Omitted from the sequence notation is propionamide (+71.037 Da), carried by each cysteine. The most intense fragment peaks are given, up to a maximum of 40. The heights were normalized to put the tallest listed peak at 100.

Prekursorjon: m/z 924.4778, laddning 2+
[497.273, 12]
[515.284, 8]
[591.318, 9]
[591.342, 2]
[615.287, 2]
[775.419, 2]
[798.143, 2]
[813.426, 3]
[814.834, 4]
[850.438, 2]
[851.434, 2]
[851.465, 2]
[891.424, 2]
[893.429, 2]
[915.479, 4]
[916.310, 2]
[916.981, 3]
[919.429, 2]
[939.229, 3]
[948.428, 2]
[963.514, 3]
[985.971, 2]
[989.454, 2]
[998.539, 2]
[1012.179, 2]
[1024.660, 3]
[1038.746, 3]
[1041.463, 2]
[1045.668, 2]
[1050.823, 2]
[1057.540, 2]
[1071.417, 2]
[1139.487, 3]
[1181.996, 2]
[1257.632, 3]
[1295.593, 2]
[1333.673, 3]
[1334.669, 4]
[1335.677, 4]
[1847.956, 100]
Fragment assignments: 497.273 (b6-H2O); 515.284 (b6); 591.318 (y5); 850.438 (y8); 851.434 (y16-H2O^2); 915.479 (prec-H2O^2); 963.514 (y9); 998.539 (b10); 1257.632 (b13); 1333.673 (y12); 1334.669 (y12 M+1); 1335.677 (y12 M+2); 1847.956 (prec)
Sequences that fit:
* GATATLPCVLGTTPPSYK, 60%

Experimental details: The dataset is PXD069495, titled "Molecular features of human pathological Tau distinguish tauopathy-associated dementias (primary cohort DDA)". The sample is from Homo sapiens. Pathological Tau was isolated from post-mortem brains of people with different tauopathies (Alzheimer disease, familial AD, chronic traumatic encephalopathy, corticobasal degeneration, Pick's disease, progressive supranuclear palsy, dementia with Lewy bodies) and healthy controls to map disease-specific post-translational modifications. This subset holds data-dependent acquisition runs of sarkosyl-insoluble Tau fractions from Alzheimer disease and chronic traumatic encephalopathy cases. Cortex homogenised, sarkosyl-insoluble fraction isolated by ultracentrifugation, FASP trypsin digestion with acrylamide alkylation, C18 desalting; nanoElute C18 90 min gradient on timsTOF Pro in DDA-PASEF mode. Conditions of this sample: material: cerebral cortex; clinical group: Alzheimer disease; extract: sarkosyl-insoluble fraction. The protease here was trypsin. Instrument used: timsTOF Pro.